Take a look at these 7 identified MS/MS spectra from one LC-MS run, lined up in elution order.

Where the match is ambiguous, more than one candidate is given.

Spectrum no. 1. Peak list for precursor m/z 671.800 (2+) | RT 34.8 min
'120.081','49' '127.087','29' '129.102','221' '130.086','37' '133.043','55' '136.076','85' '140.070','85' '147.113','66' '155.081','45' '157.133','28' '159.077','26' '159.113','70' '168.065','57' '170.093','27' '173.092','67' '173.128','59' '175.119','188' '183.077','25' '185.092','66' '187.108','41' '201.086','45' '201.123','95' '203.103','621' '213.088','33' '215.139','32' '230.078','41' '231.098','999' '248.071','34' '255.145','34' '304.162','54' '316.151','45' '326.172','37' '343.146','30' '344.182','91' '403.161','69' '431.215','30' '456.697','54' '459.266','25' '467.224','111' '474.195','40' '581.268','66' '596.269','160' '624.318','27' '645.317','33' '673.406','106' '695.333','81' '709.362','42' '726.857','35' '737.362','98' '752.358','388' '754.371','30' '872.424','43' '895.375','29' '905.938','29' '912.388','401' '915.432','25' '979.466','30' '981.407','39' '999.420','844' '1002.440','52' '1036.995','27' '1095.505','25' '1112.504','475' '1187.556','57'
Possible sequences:
1) TELSC[+57.0215]GVEYER (0.99)
Explained intensity: 71% | Precursor neutral mass: 1341.585 Da | Residues whose order the peaks leave open: T1-E2
Assignments:
'120.081','49' [n/a] '127.087','29' [n/a] '129.102','221' [n/a] '130.086','37' [n/a] '133.043','55' [C(cam) immonium] '136.076','85' [Y immonium] '140.070','85' [n/a] '147.113','66' [n/a] '155.081','45' [n/a] '157.133','28' [n/a] '159.077','26' [n/a] '159.113','70' [n/a] '168.065','57' [n/a] '170.093','27' [n/a] '173.092','67' [n/a] '173.128','59' [int LS-CO] '175.119','188' [y1] '183.077','25' [n/a] '185.092','66' [n/a] '187.108','41' [n/a] '201.086','45' [n/a] '201.123','95' [int LS] '203.103','621' [a2] '213.088','33' [b2-H2O] '215.139','32' [n/a] '230.078','41' [n/a] '231.098','999' [b2] '248.071','34' [int SC[+57.0215]] '255.145','34' [n/a] '304.162','54' [y2] '316.151','45' [n/a] '326.172','37' [b3-H2O] '343.146','30' [n/a] '344.182','91' [b3] '403.161','69' [n/a] '431.215','30' [b4] '456.697','54' [y7++] '459.266','25' [n/a] '467.224','111' [y3] '474.195','40' [n/a] '581.268','66' [n/a] '596.269','160' [y4] '624.318','27' [n/a] '645.317','33' [n/a] '673.406','106' [n/a] '695.333','81' [y5] '709.362','42' [n/a] '726.857','35' [n/a] '737.362','98' [n/a] '752.358','388' [y6] '754.371','30' [n/a] '872.424','43' [n/a] '895.375','29' [n/a] '905.938','29' [n/a] '912.388','401' [y7] '915.432','25' [n/a] '979.466','30' [n/a] '981.407','39' [y8-H2O] '999.420','844' [y8] '1002.440','52' [n/a] '1036.995','27' [n/a] '1095.505','25' [n/a] '1112.504','475' [y9] '1187.556','57' [n/a]

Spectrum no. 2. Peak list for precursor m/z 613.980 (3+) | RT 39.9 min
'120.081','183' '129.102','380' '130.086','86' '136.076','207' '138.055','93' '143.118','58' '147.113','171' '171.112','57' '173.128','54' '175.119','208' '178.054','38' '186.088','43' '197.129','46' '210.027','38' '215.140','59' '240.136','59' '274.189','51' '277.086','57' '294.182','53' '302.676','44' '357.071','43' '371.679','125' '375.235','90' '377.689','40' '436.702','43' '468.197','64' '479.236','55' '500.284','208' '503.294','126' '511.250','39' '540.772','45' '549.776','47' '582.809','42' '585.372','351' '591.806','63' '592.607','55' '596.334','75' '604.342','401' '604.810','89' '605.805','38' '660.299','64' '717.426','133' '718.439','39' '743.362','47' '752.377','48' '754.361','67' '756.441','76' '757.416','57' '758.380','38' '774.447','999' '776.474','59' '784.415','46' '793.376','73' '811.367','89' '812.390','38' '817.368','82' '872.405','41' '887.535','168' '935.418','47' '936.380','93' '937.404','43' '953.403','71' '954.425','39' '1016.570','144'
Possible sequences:
1) QKQEYM[+15.9949]ELGLTQTVR (0.99)
Explained intensity: 53% | Precursor neutral mass: 1838.918 Da | Residues whose order the peaks leave open: Q1-M6
Assignments:
'120.081','183' [b2-H2O++] '129.102','380' [n/a] '130.086','86' [n/a] '136.076','207' [Y immonium] '138.055','93' [n/a] '143.118','58' [int LG-CO] '147.113','171' [n/a] '171.112','57' [int LG] '173.128','54' [n/a] '175.119','208' [y1] '178.054','38' [n/a] '186.088','43' [n/a] '197.129','46' [int LT-H2O] '210.027','38' [n/a] '215.140','59' [int LT] '240.136','59' [b2-NH3] '274.189','51' [y2] '277.086','57' [int M[+15.9949]E] '294.182','53' [n/a] '302.676','44' [y5++] '357.071','43' [n/a] '371.679','125' [n/a] '375.235','90' [y3] '377.689','40' [n/a] '436.702','43' [n/a] '468.197','64' [b7-H2O++] '479.236','55' [n/a] '500.284','208' [n/a] '503.294','126' [y4] '511.250','39' [n/a] '540.772','45' [n/a] '549.776','47' [n/a] '582.809','42' [n/a] '585.372','351' [n/a] '591.806','63' [n/a] '592.607','55' [n/a] '596.334','75' [n/a] '604.342','401' [y5] '604.810','89' [n/a] '605.805','38' [n/a] '660.299','64' [b5-NH3] '717.426','133' [y6] '718.439','39' [n/a] '743.362','47' [n/a] '752.377','48' [n/a] '754.361','67' [n/a] '756.441','76' [y7-H2O] '757.416','57' [y7-NH3] '758.380','38' [n/a] '774.447','999' [y7] '776.474','59' [n/a] '784.415','46' [n/a] '793.376','73' [n/a] '811.367','89' [n/a] '812.390','38' [n/a] '817.368','82' [n/a] '872.405','41' [n/a] '887.535','168' [y8] '935.418','47' [n/a] '936.380','93' [b7-NH3] '937.404','43' [n/a] '953.403','71' [b7] '954.425','39' [n/a] '1016.570','144' [y9]

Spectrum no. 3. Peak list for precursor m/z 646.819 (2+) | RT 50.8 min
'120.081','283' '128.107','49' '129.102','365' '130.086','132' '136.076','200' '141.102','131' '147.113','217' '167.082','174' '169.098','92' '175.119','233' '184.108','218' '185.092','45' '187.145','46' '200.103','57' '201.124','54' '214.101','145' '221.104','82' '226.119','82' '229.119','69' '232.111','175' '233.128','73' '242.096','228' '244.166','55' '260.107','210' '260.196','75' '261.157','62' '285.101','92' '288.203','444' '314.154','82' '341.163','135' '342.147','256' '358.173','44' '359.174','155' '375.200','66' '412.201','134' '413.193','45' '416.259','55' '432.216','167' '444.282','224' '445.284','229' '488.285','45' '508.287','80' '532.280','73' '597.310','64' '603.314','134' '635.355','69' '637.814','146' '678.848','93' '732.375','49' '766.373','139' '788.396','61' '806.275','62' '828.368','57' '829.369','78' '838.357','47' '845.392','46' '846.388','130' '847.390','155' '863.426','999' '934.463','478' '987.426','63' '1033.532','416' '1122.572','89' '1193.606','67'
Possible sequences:
1) QMVAPYAEDLR (0.99)
Explained intensity: 54% | Precursor neutral mass: 1291.623 Da | Residues whose order the peaks leave open: Q1-M2, A7-D9
Assignments:
'120.081','283' [n/a] '128.107','49' [n/a] '129.102','365' [n/a] '130.086','132' [n/a] '136.076','200' [Y immonium] '141.102','131' [int AP-CO] '147.113','217' [n/a] '167.082','174' [n/a] '169.098','92' [int AP] '175.119','233' [y1] '184.108','218' [n/a] '185.092','45' [n/a] '187.145','46' [n/a] '200.103','57' [n/a] '201.124','54' [int DL-CO] '214.101','145' [n/a] '221.104','82' [n/a] '226.119','82' [n/a] '229.119','69' [int DL] '232.111','175' [a2] '233.128','73' [n/a] '242.096','228' [b2-H2O] '244.166','55' [n/a] '260.107','210' [b2] '260.196','75' [n/a] '261.157','62' [n/a] '285.101','92' [n/a] '288.203','444' [y2] '314.154','82' [n/a] '341.163','135' [b3-H2O] '342.147','256' [b3-NH3] '358.173','44' [n/a] '359.174','155' [b3] '375.200','66' [n/a] '412.201','134' [b4-H2O] '413.193','45' [n/a] '416.259','55' [n/a] '432.216','167' [y7++] '444.282','224' [n/a] '445.284','229' [n/a] '488.285','45' [n/a] '508.287','80' [n/a] '532.280','73' [n/a] '597.310','64' [n/a] '603.314','134' [y5] '635.355','69' [n/a] '637.814','146' [p-H2O++] '678.848','93' [n/a] '732.375','49' [n/a] '766.373','139' [y6] '788.396','61' [n/a] '806.275','62' [n/a] '828.368','57' [n/a] '829.369','78' [n/a] '838.357','47' [n/a] '845.392','46' [n/a] '846.388','130' [n/a] '847.390','155' [n/a] '863.426','999' [y7] '934.463','478' [y8] '987.426','63' [b9-H2O] '1033.532','416' [y9] '1122.572','89' [n/a] '1193.606','67' [n/a]

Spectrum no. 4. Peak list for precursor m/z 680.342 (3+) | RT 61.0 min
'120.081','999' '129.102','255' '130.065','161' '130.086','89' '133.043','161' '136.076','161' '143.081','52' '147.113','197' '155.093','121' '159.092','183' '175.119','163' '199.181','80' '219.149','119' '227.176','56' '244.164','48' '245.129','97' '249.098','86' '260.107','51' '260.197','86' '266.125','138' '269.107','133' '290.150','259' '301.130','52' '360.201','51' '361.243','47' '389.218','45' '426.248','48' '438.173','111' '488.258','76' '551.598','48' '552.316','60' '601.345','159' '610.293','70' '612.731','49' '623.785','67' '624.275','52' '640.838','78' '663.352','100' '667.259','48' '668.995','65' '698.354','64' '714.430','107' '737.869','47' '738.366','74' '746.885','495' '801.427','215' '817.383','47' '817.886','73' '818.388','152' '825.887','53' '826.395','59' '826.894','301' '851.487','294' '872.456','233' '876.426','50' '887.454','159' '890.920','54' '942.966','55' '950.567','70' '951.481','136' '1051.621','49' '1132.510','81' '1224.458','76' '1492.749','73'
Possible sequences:
1) HQGDWRPVGDSLSGWTLK (0.90)
Explained intensity: 22% | Precursor neutral mass: 2038.004 Da | Residues whose order the peaks leave open: G3-D4, W5-W15
Assignments:
'120.081','999' [n/a] '129.102','255' [y1-H2O] '130.065','161' [n/a] '130.086','89' [y1-NH3] '133.043','161' [n/a] '136.076','161' [n/a] '143.081','52' [n/a] '147.113','197' [y1] '155.093','121' [n/a] '159.092','183' [W immonium] '175.119','163' [n/a] '199.181','80' [n/a] '219.149','119' [n/a] '227.176','56' [n/a] '244.164','48' [n/a] '245.129','97' [n/a] '249.098','86' [b2-NH3] '260.107','51' [n/a] '260.197','86' [y2] '266.125','138' [b2] '269.107','133' [n/a] '290.150','259' [n/a] '301.130','52' [n/a] '360.201','51' [n/a] '361.243','47' [y3] '389.218','45' [n/a] '426.248','48' [n/a] '438.173','111' [b4] '488.258','76' [n/a] '551.598','48' [n/a] '552.316','60' [n/a] '601.345','159' [n/a] '610.293','70' [n/a] '612.731','49' [n/a] '623.785','67' [n/a] '624.275','52' [n/a] '640.838','78' [n/a] '663.352','100' [n/a] '667.259','48' [n/a] '668.995','65' [n/a] '698.354','64' [n/a] '714.430','107' [n/a] '737.869','47' [n/a] '738.366','74' [n/a] '746.885','495' [n/a] '801.427','215' [y14++] '817.383','47' [n/a] '817.886','73' [n/a] '818.388','152' [n/a] '825.887','53' [n/a] '826.395','59' [n/a] '826.894','301' [n/a] '851.487','294' [n/a] '872.456','233' [n/a] '876.426','50' [n/a] '887.454','159' [y16++] '890.920','54' [n/a] '942.966','55' [y17-NH3++] '950.567','70' [n/a] '951.481','136' [y17++] '1051.621','49' [n/a] '1132.510','81' [n/a] '1224.458','76' [n/a] '1492.749','73' [n/a]

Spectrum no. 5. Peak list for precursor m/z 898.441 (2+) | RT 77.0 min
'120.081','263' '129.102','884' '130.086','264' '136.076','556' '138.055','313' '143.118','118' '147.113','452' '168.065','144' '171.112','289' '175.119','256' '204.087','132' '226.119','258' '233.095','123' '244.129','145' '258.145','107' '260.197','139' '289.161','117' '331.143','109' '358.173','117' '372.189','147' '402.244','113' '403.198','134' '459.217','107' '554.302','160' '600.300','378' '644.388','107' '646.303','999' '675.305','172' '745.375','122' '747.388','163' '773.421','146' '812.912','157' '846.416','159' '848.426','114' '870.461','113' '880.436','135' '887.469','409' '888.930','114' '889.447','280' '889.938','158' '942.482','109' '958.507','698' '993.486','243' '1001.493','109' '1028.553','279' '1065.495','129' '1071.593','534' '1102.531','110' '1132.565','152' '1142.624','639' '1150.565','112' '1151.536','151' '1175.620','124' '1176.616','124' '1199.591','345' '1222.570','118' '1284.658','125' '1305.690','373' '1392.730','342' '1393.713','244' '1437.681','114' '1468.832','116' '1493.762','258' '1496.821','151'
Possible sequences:
1) [-17.0265]-QFLSDTKFTVPGSEEK (0.99)
Explained intensity: 31% | Precursor neutral mass: 1794.867 Da | Residues whose order the peaks leave open: Q1-L3, D5-T6, P11-E15
Assignments:
'120.081','263' [F immonium] '129.102','884' [y1-H2O] '130.086','264' [y1-NH3] '136.076','556' [n/a] '138.055','313' [n/a] '143.118','118' [n/a] '147.113','452' [y1] '168.065','144' [n/a] '171.112','289' [n/a] '175.119','256' [n/a] '204.087','132' [n/a] '226.119','258' [n/a] '233.095','123' [n/a] '244.129','145' [n/a] '258.145','107' [y2-H2O] '260.197','139' [n/a] '289.161','117' [n/a] '331.143','109' [n/a] '358.173','117' [n/a] '372.189','147' [b3] '402.244','113' [n/a] '403.198','134' [n/a] '459.217','107' [b4] '554.302','160' [n/a] '600.300','378' [n/a] '644.388','107' [n/a] '646.303','999' [y6] '675.305','172' [b6] '745.375','122' [y7] '747.388','163' [n/a] '773.421','146' [n/a] '812.912','157' [n/a] '846.416','159' [y8] '848.426','114' [n/a] '870.461','113' [n/a] '880.436','135' [n/a] '887.469','409' [n/a] '888.930','114' [n/a] '889.447','280' [p-H2O++] '889.938','158' [p-NH3++] '942.482','109' [n/a] '958.507','698' [n/a] '993.486','243' [y9] '1001.493','109' [n/a] '1028.553','279' [n/a] '1065.495','129' [n/a] '1071.593','534' [n/a] '1102.531','110' [n/a] '1132.565','152' [b10-H2O] '1142.624','639' [n/a] '1150.565','112' [b10] '1151.536','151' [n/a] '1175.620','124' [n/a] '1176.616','124' [n/a] '1199.591','345' [n/a] '1222.570','118' [n/a] '1284.658','125' [n/a] '1305.690','373' [n/a] '1392.730','342' [n/a] '1393.713','244' [n/a] '1437.681','114' [n/a] '1468.832','116' [n/a] '1493.762','258' [n/a] '1496.821','151' [n/a]

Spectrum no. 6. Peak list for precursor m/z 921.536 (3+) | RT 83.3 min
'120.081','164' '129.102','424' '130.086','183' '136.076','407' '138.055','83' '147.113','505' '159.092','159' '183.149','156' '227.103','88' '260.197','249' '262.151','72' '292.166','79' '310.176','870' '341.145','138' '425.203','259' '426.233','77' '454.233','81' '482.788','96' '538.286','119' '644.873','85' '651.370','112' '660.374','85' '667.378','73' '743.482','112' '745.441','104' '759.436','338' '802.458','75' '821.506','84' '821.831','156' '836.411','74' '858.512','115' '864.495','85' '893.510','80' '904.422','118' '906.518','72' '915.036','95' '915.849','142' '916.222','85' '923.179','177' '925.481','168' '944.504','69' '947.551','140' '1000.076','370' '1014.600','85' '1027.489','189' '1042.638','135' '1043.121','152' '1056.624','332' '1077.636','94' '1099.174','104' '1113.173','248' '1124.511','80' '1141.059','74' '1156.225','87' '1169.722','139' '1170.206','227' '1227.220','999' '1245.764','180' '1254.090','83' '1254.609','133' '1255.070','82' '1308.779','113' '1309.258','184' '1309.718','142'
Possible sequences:
1) AIDRRPAAIPVQTQPLTLGILLDYK (0.90)
Explained intensity: 57% | Precursor neutral mass: 2761.586 Da | Residues whose order the peaks leave open: A1-I9, P10-Q12, T13-Q14, P15-L16, L18-G19
Assignments:
'120.081','164' [n/a] '129.102','424' [y1-H2O] '130.086','183' [y1-NH3] '136.076','407' [Y immonium] '138.055','83' [n/a] '147.113','505' [y1] '159.092','159' [n/a] '183.149','156' [n/a] '227.103','88' [n/a] '260.197','249' [n/a] '262.151','72' [n/a] '292.166','79' [y2-H2O] '310.176','870' [y2] '341.145','138' [n/a] '425.203','259' [y3] '426.233','77' [int PVQT] '454.233','81' [n/a] '482.788','96' [b9++] '538.286','119' [y4] '644.873','85' [b12++] '651.370','112' [y5] '660.374','85' [n/a] '667.378','73' [n/a] '743.482','112' [n/a] '745.441','104' [n/a] '759.436','338' [b14++] '802.458','75' [n/a] '821.506','84' [n/a] '821.831','156' [n/a] '836.411','74' [n/a] '858.512','115' [n/a] '864.495','85' [b16++] '893.510','80' [n/a] '904.422','118' [n/a] '906.518','72' [b17-NH3++] '915.036','95' [b17++] '915.849','142' [p-NH3+++] '916.222','85' [n/a] '923.179','177' [n/a] '925.481','168' [n/a] '944.504','69' [n/a] '947.551','140' [b9-NH3] '1000.076','370' [b19++] '1014.600','85' [n/a] '1027.489','189' [n/a] '1042.638','135' [n/a] '1043.121','152' [n/a] '1056.624','332' [b20++] '1077.636','94' [n/a] '1099.174','104' [n/a] '1113.173','248' [b21++] '1124.511','80' [n/a] '1141.059','74' [n/a] '1156.225','87' [n/a] '1169.722','139' [b22++] '1170.206','227' [n/a] '1227.220','999' [b23++] '1245.764','180' [y11] '1254.090','83' [n/a] '1254.609','133' [n/a] '1255.070','82' [n/a] '1308.779','113' [n/a] '1309.258','184' [n/a] '1309.718','142' [n/a]

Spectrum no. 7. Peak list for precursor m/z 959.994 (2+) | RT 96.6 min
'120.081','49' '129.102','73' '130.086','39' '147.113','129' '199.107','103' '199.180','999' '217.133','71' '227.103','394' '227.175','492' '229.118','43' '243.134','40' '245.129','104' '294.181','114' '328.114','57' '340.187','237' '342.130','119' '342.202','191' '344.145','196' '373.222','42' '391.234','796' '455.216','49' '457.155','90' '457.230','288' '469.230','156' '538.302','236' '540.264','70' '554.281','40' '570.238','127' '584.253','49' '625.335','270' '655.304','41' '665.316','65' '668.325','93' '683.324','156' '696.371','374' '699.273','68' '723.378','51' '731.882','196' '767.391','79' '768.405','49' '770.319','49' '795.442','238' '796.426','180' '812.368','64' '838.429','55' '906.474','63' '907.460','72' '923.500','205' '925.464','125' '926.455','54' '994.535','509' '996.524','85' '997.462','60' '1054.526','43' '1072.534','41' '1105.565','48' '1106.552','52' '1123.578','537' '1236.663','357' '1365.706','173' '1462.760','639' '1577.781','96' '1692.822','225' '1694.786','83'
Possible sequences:
1) LLDDPELEAQVASFPFK (0.99)
Explained intensity: 87% | Precursor neutral mass: 1917.973 Da | Residues whose order the peaks leave open: none
Assignments:
'120.081','49' [F immonium] '129.102','73' [y1-H2O] '130.086','39' [y1-NH3] '147.113','129' [y1] '199.107','103' [int PE-CO] '199.180','999' [a2] '217.133','71' [int FP-CO] '227.103','394' [int PE] '227.175','492' [b2] '229.118','43' [int LD] '243.134','40' [int EL] '245.129','104' [int FP] '294.181','114' [y2] '328.114','57' [int DDP] '340.187','237' [int PEL] '342.130','119' [int DPE] '342.202','191' [b3] '344.145','196' [int LDD] '373.222','42' [y3-H2O] '391.234','796' [y3] '455.216','49' [int DPEL] '457.155','90' [int DDPE] '457.230','288' [b4] '469.230','156' [int PELE] '538.302','236' [y4] '540.264','70' [int PELEA] '554.281','40' [b5] '570.238','127' [n/a] '584.253','49' [n/a] '625.335','270' [y5] '655.304','41' [n/a] '665.316','65' [b6-H2O] '668.325','93' [int PELEAQ] '683.324','156' [b6] '696.371','374' [y6] '699.273','68' [n/a] '723.378','51' [n/a] '731.882','196' [y13++] '767.391','79' [n/a] '768.405','49' [n/a] '770.319','49' [n/a] '795.442','238' [y7] '796.426','180' [n/a] '812.368','64' [n/a] '838.429','55' [n/a] '906.474','63' [y8-NH3] '907.460','72' [n/a] '923.500','205' [y8] '925.464','125' [n/a] '926.455','54' [n/a] '994.535','509' [y9] '996.524','85' [n/a] '997.462','60' [n/a] '1054.526','43' [n/a] '1072.534','41' [n/a] '1105.565','48' [y10-H2O] '1106.552','52' [n/a] '1123.578','537' [y10] '1236.663','357' [y11] '1365.706','173' [y12] '1462.760','639' [y13] '1577.781','96' [y14] '1692.822','225' [y15] '1694.786','83' [n/a]

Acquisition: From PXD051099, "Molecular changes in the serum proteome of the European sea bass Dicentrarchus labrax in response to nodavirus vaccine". The sample was sourced from Dicentrarchus labrax. Recorded for this sample: material: blood serum. Protease used: trypsin. Spectra from Orbitrap Exploris 480.